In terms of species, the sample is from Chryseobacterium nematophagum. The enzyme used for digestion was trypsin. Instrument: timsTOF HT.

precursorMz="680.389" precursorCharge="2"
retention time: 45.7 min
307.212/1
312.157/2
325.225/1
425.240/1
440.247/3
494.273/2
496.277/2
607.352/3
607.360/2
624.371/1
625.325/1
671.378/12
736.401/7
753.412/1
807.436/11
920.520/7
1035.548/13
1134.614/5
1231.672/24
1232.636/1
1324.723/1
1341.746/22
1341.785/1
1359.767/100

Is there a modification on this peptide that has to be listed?
None.

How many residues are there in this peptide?
Length: 12 residues.

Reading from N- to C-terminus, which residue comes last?
Arginine, R.

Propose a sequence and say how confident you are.
KPVDLAEIFTAR - 99%

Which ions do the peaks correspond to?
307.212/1 b3-H2O
312.157/2 internal PVD
325.225/1 b3
425.240/1 b8-NH3^2+
440.247/3 b4
494.273/2 y4
496.277/2 internal PVDLA
607.352/3 b6-NH3
607.360/2 y5
624.371/1 b6
625.325/1 unknown
671.378/12 parent-H2O^2+
736.401/7 y6
753.412/1 b7
807.436/11 y7
920.520/7 y8
1035.548/13 y9
1134.614/5 y10
1231.672/24 y11
1232.636/1 unknown
1324.723/1 unknown
1341.746/22 unknown
1341.785/1 unknown
1359.767/100 parent

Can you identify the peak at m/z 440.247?
The ion observed at m/z 440.247 is b4. It represents the first 4 residues (KPVD), charge 1+.